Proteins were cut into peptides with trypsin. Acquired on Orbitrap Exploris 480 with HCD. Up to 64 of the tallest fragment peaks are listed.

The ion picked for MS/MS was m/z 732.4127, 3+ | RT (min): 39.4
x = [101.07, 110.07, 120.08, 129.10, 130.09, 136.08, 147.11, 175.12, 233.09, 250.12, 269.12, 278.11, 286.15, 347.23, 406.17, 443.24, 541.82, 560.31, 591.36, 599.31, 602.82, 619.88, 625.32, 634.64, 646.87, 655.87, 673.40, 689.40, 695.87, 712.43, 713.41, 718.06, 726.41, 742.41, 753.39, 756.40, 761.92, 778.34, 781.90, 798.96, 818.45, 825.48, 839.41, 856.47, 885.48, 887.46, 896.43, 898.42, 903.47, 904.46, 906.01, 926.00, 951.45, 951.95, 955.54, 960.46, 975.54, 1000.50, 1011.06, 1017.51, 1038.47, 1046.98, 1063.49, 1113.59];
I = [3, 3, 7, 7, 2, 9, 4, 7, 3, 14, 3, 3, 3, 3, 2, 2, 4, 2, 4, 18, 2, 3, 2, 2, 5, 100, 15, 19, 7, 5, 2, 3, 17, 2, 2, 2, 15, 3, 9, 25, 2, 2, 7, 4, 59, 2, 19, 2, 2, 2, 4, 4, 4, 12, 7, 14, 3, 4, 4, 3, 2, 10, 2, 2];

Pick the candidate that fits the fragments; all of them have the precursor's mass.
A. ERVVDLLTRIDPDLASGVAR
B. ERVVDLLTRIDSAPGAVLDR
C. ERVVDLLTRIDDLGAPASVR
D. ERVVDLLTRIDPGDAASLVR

Answer: A (ERVVDLLTRIDPDLASGVAR). Matched b and y fragment ions: 22 for A, 16 for B, 16 for C and 16 for D.

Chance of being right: 0.99
Labelled peaks:
175.12 y1+
560.31 y6+
673.40 y7+
885.48 y9+
443.24 y9++
1000.50 y10+
1113.59 y11+
742.41 y14++
798.96 y15++
856.47 y16++
906.01 y17++
955.54 y18++
689.40 y19+++
286.15 b2+
599.31 b5+
825.48 b7+
541.82 b9++
655.87 b11++
761.92 b13++
818.45 b14++
926.00 b17++
975.54 b18++
1011.06 b19++
269.12 b2-NH3+
646.87 b11-H2O++
753.39 b13-NH3++
726.41 prec-H2O+++
Likely interfering peptide: LGQRVDSFNIDAFVNGKWVCIDNEGK (4+, m/z 731.87): y1+ 147.11, b7+ 756.40, y7+ 778.34, b8+ 903.47, b9+ 1017.51, y9+ 1063.49